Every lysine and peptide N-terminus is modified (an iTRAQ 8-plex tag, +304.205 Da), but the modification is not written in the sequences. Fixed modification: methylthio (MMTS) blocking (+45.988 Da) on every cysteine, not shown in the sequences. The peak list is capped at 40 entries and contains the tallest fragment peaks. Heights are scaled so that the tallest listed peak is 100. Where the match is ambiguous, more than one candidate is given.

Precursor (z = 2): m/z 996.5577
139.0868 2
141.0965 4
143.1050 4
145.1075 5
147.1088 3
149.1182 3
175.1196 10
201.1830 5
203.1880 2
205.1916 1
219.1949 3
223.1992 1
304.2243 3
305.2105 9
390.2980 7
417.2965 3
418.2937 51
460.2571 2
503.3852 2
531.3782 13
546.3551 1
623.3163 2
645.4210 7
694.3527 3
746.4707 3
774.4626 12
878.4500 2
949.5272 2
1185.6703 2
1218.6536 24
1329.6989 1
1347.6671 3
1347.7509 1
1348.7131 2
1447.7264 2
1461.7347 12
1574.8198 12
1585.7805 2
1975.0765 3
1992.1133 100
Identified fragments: y1 175.1196, intact tag 305.2105, a1 390.2980, b1 418.2937, y4 460.2571, a2 503.3852, b2 531.3782, y5 623.3163, b3 645.4210, y6 694.3527, a4 746.4707, b4 774.4626, y9 949.5272, b9 1185.6703, y12 1218.6536, y13-H2O 1329.6989, y13 1347.6671, y14 1461.7347, y15 1574.8198, precursor 1992.1133
Potential peptides:
- IINEPTAAAIAYGLDR - very strong, 99%
Formula: C82[13C]7H146N23[15N]O27 | Precursor mass error: +0.7 ppm | Intensity explained: 84% | Cleavages seen: 10 of 15 | Residues whose order the peaks leave open: P5-A7, G13-D15

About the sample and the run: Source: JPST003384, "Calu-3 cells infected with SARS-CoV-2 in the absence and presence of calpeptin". The biological material was derived from Homo sapiens. Sample conditions: strain: Calu-3; material: cells. Protease for the digest: trypsin. Instrument for these spectra: TripleTOF 5600.